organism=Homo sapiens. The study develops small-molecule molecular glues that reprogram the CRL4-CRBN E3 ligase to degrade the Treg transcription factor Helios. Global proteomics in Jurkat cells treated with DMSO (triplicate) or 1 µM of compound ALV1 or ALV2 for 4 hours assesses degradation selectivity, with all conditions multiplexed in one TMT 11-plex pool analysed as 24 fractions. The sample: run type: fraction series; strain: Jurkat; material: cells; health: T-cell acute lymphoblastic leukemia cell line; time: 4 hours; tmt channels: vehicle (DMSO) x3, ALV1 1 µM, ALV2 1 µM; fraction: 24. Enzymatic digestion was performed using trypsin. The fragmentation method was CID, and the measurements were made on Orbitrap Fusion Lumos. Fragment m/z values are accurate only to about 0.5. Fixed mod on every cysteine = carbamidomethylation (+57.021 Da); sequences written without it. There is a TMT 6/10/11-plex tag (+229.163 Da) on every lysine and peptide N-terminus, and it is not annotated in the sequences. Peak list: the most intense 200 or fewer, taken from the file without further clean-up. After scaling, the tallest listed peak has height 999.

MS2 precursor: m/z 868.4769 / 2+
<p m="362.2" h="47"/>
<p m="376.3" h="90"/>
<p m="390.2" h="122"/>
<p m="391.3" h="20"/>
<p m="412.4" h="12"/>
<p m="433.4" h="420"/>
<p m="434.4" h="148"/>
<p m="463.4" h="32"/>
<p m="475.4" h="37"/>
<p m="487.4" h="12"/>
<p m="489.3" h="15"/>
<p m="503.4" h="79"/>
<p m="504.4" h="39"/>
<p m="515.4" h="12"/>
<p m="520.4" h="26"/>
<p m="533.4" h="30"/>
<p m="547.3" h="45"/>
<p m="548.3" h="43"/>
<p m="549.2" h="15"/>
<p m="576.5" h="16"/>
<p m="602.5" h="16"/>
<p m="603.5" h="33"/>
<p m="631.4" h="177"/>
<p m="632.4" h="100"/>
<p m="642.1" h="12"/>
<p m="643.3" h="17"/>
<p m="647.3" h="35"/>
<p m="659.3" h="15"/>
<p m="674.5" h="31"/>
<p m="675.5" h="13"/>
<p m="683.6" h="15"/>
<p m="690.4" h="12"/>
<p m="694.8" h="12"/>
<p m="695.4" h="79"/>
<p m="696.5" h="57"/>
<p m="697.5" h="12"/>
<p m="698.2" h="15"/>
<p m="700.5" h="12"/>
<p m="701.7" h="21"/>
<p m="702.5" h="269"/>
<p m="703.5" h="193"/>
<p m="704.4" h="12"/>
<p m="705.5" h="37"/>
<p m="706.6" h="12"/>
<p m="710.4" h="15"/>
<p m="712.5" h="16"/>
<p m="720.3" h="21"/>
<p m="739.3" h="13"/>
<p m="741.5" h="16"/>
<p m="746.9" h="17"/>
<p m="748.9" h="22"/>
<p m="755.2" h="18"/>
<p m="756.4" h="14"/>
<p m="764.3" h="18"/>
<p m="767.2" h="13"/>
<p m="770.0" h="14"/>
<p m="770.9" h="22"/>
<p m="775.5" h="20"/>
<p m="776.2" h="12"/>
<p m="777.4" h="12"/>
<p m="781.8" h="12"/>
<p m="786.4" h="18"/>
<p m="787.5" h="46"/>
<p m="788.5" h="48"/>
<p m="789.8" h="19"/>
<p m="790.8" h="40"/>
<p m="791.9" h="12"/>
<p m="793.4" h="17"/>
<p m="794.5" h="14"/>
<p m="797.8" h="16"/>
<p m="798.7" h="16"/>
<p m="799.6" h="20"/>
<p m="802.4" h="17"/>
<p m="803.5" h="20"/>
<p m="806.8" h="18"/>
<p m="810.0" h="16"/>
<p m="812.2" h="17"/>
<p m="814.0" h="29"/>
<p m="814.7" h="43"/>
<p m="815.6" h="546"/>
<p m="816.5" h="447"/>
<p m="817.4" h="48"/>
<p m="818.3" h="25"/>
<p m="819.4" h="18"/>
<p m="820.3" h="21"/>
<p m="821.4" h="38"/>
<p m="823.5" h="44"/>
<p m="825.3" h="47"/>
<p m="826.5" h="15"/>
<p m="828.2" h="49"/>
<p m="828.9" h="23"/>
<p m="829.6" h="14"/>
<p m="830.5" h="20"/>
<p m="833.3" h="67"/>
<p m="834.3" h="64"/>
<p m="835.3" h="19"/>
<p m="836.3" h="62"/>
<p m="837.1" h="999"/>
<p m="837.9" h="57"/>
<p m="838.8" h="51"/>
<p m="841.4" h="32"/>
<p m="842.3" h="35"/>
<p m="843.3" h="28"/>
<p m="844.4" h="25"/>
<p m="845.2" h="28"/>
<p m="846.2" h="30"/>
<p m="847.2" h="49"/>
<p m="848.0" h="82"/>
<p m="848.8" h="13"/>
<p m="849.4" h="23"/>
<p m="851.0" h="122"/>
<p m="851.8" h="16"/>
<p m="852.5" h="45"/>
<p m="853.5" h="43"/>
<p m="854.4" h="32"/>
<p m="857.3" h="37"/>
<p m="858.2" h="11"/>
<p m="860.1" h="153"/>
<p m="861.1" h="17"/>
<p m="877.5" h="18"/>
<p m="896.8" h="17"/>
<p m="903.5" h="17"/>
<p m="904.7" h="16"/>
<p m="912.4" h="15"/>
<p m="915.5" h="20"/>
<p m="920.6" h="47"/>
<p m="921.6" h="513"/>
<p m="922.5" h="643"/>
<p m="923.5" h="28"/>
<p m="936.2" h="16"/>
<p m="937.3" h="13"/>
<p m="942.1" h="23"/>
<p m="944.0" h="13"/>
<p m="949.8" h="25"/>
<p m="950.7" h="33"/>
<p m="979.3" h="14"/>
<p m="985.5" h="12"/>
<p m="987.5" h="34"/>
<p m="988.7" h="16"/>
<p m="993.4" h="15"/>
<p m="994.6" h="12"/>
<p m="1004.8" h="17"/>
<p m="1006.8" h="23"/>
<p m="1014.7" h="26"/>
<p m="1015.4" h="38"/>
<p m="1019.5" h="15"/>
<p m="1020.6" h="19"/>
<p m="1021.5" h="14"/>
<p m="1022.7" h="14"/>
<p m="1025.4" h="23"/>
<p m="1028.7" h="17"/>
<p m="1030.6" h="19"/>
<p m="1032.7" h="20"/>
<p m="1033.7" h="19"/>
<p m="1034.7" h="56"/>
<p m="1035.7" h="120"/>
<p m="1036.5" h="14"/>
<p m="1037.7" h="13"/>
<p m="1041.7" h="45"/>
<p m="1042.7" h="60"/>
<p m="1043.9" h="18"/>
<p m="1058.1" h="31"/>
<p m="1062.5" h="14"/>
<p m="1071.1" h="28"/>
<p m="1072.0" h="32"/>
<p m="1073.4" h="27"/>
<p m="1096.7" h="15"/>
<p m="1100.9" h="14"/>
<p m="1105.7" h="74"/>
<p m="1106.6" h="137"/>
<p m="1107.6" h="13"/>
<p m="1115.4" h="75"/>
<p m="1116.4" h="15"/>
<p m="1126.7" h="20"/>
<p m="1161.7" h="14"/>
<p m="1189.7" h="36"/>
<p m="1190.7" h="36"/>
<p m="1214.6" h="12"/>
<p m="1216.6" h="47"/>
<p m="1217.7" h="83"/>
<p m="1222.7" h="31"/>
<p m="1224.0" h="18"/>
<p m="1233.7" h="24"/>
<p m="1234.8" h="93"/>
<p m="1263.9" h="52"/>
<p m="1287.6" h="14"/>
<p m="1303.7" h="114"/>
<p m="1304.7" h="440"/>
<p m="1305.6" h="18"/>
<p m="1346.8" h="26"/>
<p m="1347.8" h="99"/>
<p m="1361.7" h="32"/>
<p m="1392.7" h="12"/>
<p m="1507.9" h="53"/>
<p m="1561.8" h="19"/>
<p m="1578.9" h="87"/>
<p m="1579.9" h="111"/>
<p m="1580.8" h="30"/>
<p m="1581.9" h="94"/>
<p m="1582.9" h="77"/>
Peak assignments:
  376.3 y1
  433.4 y2
  548.3 y3
  695.4 y4
  921.6 y6
  1034.7 y7
  1105.7 y8
  1233.7 y9
  1346.8 y10
  390.2 b1
  503.4 b2
  631.4 b3
  702.5 b4
  815.6 b5
  1041.7 b7
  1303.7 b9
  362.2 a1
  475.4 a2
  603.5 a3
  391.3 b1 M+1
  434.4 y2 M+1
  549.2 y3 M+1
Call: CIQALPEFDGK
Estimated probability: 99%
Chemical formula: C72[13C]8H128N16[15N]2O22S; Calculated mass: 1734.9380 Da; Precursor mass error: +0.7 ppm; Bond coverage: 9 of 10; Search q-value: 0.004; Neutral mass: 1734.939 Da; Specificity: one end was not made by the enzyme; Residues the ladder does not order: P6-E7